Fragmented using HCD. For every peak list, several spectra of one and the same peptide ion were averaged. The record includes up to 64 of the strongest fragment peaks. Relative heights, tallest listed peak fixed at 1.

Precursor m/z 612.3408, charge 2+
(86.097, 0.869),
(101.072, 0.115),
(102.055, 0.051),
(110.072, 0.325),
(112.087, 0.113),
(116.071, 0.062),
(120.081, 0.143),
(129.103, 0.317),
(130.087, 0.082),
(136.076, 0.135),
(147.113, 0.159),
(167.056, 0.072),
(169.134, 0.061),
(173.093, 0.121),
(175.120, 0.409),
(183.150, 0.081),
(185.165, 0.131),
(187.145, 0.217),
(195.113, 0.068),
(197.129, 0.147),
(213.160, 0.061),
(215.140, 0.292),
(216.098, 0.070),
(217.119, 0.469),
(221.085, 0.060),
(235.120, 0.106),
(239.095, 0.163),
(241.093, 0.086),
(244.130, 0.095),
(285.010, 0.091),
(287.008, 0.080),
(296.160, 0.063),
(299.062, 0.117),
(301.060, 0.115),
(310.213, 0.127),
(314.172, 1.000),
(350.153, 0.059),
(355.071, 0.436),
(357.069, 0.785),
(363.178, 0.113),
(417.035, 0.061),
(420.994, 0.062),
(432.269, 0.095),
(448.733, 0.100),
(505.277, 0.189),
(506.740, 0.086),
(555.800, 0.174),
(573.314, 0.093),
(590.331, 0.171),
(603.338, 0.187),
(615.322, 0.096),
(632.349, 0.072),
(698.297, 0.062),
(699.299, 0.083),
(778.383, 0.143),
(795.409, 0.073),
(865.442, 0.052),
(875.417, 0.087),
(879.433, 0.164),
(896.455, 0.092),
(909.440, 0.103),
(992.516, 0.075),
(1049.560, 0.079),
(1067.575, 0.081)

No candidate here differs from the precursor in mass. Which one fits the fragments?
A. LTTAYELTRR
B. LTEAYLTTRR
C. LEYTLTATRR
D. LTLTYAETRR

Selected: D, LTLTYAETRR. Count the b and y ions that match: 6 for A, 6 for B, 4 for C and 10 for D.

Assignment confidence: confident
Explained peaks:
86.097: immonium L/I
102.055: immonium E
112.087: immonium R-NH3
136.076: immonium Y
175.120: y(1)
187.145: a(2)
197.129: b(2)-H2O
215.140: b(2)
310.213: b(3)-H2O
432.269: y(3)
448.733: y(7)^2
505.277: y(8)^2
555.800: y(9)^2
603.338: p-H2O^2
615.322: y(5)-NH3
632.349: y(5)
778.383: y(6)-NH3
795.409: y(6)
879.433: y(7)-NH3
896.455: y(7)
992.516: y(8)-NH3
1049.560: b(9)